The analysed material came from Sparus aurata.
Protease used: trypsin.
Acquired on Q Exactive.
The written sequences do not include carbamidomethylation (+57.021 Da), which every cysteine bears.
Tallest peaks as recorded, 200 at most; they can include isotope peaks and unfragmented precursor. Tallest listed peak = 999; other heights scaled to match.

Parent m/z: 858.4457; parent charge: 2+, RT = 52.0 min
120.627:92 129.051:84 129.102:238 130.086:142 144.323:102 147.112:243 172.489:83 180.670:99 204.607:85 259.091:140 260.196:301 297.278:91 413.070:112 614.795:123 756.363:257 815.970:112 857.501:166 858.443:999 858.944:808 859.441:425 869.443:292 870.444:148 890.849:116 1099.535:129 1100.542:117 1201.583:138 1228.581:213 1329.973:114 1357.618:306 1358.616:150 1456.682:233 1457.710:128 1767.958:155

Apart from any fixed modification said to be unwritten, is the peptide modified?
Nope.

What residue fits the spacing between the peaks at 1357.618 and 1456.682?
The two peaks differ by 99.064; this matches valine (V), residue mass 99.068.

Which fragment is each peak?
147.112 [y1 +K], 260.196 [y2 +I], 756.363 [b6], 869.443 [b7 +I], 1099.535 [b9 +TE], 1228.581 [b10 +E], 614.795 [b10(2+)], 1357.618 [b11 +E], 1456.682 [b12 +V], 129.102 [y1-H2O], 130.086 [y1-NH3], 858.443 [precursor(2+)], 259.091 [int. EE], 858.944 [precursor(2+) 13C], 859.441 [precursor(2+) 13C2], 870.444 [b7 13C], 1100.542 [b9 13C], 1358.616 [b11 13C]

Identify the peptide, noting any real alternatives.
NREQEVITEEEVIK
Est. probability: 0.99

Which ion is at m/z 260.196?
m/z 260.196, ion y2, the last 2 residues (IK), charge 1+.

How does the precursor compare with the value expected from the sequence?
Using the theoretical m/z of 858.4441, one obtains an error of +1.8 ppm.